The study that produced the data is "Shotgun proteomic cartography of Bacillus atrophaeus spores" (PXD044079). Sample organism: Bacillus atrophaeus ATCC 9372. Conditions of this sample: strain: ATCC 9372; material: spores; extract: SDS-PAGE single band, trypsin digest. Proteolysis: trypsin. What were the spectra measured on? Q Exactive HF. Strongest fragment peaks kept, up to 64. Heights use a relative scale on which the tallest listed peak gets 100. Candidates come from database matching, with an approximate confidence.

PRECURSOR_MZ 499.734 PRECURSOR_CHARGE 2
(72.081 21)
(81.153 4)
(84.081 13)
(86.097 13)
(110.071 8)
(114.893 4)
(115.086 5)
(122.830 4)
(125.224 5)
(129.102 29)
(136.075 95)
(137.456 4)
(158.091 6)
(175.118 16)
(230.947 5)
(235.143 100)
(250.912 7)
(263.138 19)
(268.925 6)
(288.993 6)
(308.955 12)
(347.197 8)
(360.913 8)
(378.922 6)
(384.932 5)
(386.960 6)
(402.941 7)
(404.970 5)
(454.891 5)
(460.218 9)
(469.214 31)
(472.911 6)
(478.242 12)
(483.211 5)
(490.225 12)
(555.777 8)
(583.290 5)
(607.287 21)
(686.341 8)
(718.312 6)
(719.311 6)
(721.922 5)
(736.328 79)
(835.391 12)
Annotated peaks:
y1	175.118
y3	347.197
y4	478.242
y5	607.287
y6	736.328
y7	835.391
b2	263.138
y1-NH3	158.091
y6-H2O	718.312
y6-NH3	719.311
a2	235.143
V immonium	72.081
Y immonium	136.075
Putative peptide: YVEEMTAR
Estimated confidence: almost certain
Other candidates: none found
Mods: none
Elemental formula: C42H67N11O15S
Calculated monoisotopic mass: 997.4539 Da
Protein match: Amidohydrolase (BATR1942_02220, A0ABN3Z6H7)
Residues whose order the peaks leave open: T6-A7